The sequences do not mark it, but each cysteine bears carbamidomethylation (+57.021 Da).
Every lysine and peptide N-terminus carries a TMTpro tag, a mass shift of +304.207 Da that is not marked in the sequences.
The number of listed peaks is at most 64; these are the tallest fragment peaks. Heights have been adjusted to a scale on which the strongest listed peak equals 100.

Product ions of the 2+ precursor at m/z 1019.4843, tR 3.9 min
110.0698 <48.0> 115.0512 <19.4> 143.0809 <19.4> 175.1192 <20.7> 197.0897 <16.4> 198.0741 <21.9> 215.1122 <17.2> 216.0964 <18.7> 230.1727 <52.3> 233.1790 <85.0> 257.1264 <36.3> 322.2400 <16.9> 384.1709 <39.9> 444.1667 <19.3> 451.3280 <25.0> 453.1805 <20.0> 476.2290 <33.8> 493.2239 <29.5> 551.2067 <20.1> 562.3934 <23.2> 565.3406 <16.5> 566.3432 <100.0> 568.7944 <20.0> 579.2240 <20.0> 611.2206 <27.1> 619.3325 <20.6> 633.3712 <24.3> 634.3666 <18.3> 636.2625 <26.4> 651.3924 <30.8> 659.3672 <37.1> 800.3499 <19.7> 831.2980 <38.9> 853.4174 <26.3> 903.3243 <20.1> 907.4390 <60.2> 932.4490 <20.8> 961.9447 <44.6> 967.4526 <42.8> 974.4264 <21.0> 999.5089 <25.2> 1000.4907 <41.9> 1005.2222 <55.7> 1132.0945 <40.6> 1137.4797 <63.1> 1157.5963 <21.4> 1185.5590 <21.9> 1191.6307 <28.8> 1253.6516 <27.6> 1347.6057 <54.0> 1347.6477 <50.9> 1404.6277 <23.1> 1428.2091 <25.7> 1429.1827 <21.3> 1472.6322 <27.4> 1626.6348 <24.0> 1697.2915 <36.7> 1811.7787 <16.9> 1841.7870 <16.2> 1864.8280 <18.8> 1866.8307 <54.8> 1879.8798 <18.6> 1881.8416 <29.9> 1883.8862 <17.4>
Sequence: NSQGSEMFGDDDK
Conf.: confident
Modifications: only the fixed ones | Formula: C72[13C]14H134N18[15N]4O32S | Error: -3.2 ppm | Matched intensity: 19% | Bonds covered: 7 of 12 | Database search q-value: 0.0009 | Protein: Desmoplakin (DSP, P15924) | Location: 593-605 | Protein's organism: Homo sapiens | Observed mass: 2036.954 Da
Fragment assignments: 451.3280: y1; 566.3432: y2; 853.4174: y5; 907.4390: b6; 1000.4907: y6; 1185.5590: b8; 1347.6057: y9; 1404.6277: y10; 1472.6322: b11

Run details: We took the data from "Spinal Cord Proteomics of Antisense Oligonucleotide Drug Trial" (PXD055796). Sampled organism(s): Homo sapiens. Sample details: run type: fraction series; material: spinal cord tissue; extract: high-pH reversed-phase peptide fraction; fraction: 43. For digestion, trypsin was used. Run on Orbitrap Astral, fragmented with HCD.